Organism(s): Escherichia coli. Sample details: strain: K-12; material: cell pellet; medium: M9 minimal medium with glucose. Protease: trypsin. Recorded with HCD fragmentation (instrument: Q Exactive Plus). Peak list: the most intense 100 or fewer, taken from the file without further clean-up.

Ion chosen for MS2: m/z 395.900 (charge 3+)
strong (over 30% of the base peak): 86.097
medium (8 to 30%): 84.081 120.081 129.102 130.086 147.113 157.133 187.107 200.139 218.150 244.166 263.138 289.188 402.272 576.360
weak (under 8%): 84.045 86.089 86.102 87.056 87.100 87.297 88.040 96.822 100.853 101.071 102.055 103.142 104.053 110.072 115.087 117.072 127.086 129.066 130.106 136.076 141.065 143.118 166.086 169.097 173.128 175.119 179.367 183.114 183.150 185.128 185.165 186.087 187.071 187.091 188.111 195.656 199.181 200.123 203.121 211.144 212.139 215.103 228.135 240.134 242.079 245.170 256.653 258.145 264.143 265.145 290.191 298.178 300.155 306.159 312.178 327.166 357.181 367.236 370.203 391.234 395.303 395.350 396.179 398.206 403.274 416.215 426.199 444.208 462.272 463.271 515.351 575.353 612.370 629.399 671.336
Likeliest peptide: LADSGLNIIAAK
Match confidence: high
Lower-ranked matches: n/a
PTMs: none
Bond coverage: 9 of 11
From protein: Succinate--CoA ligase [ADP-forming] subunit beta (sucC, P0A838)
Location: 361-372
Species: Escherichia coli
Measured neutral mass: 1184.678 Da
Marked peaks: 84.081 = Imm-K-17 | 86.097 = Imm-L/I | 87.056 = Imm-N | 87.100 = Imm-L/I M+1 | 88.040 = Imm-D | 129.102 = y(1)-18 | 130.086 = y(1)-17 | 130.106 = y(1)-18 M+1 | 147.113 = y(1) | 157.133 = a(2) | 185.128 = b(2) | 187.071 = internal AD | 200.139 = y(2)-18 | 218.150 = y(2) | 228.135 = internal LN | 240.134 = internal SGL-18 | 258.145 = internal SGL | 289.188 = y(3) | 290.191 = y(3) M+1 | 300.155 = b(3) | 402.272 = y(4) | 403.274 = y(4) M+1 | 416.215 = a(5) | 426.199 = b(5)-18 | 444.208 = b(5) | 515.351 = y(5) | 612.370 = y(6)-17 | 629.399 = y(6) | 671.336 = b(7)